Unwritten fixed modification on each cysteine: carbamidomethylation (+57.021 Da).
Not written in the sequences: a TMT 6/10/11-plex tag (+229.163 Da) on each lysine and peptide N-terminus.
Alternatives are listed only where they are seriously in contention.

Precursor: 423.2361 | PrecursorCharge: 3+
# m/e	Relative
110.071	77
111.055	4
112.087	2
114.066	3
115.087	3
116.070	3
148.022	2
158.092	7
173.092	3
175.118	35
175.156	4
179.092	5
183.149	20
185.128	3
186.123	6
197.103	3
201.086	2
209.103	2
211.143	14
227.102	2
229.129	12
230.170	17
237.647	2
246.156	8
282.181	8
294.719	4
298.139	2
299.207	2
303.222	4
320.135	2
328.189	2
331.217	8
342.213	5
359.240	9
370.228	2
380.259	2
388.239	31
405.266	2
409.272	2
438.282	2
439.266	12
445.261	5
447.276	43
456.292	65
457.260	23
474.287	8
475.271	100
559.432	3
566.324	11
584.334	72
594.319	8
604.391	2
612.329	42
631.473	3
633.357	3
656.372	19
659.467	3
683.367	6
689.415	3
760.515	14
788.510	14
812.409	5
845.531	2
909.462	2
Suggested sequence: TGSHAEPLAR [99%]
Matched intensity: 85%
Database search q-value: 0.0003
Observed mass: 1266.686 Da
Order taken from the database: none
Matched peaks:
110.071,Imm-H
112.087,Imm-R-17
158.092,y1-17
173.092,internal AE-28
175.118,y1
183.149,internal PL-28
185.128,internal LA
201.086,internal AE
209.103,internal HA
211.143,internal PL
227.102,internal EP
229.129,y2-17
230.170,cleaved tag
246.156,y2
282.181,internal PLA
298.139,internal AEP
303.222,a1
331.217,b1
342.213,y3-17
359.240,y3
370.228,b2-18
388.239,b2
438.282,y4-18
439.266,y4-17
447.276,a3
456.292,y4
457.260,b3-18
475.271,b3
584.334,a4
594.319,b4-18
612.329,b4
656.372,y6
683.367,b5
812.409,b6
909.462,b7

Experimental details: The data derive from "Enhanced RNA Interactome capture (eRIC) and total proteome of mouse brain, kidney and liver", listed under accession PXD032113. This one is from Mus musculus. Digested with trypsin. The measurements were made on Orbitrap Fusion Lumos.